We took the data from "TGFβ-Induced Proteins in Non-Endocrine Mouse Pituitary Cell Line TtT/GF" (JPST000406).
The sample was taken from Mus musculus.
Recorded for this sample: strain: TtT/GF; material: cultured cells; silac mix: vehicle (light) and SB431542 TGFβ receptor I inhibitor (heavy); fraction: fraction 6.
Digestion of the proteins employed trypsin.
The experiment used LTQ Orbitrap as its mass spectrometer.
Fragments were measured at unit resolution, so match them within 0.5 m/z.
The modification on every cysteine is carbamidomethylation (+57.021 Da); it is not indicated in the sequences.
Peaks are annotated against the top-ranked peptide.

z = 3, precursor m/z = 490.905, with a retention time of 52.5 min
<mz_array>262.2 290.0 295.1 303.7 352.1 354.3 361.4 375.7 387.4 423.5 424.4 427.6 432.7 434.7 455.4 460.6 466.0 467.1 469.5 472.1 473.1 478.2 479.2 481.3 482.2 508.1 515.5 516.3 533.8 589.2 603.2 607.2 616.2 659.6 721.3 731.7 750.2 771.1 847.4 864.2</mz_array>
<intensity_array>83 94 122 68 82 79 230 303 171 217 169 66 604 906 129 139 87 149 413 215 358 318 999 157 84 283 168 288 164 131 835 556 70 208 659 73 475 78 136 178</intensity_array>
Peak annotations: 295.1 = b(6)-H2O++; 352.1 = b(7)-H2O++; 361.4 = b(7)++; 375.7 = y(6)++; 432.7 = y(7)++; 434.7 = b(8)++; 478.2 = b(9)++; 508.1 = b(5); 516.3 = y(4); 533.8 = b(10)-H2O++; 589.2 = b(6)-H2O; 603.2 = y(5); 607.2 = b(6) or b(11)-H2O++; 616.2 = b(11)++; 659.6 = b(12)++; 721.3 = b(7); 750.2 = y(6); 847.4 = y(7)-NH3; 864.2 = y(7)
Proposed sequence: HPDASVNFSEFSK[Label:13C(6)]
Estimated confidence: 0.99
Mods: a heavy SILAC label on K13; Chemical formula: C59[13C]6H93N17O22; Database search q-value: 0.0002; Observed mass: 1469.693 Da; Order taken from the database: H1-S5, E10-F11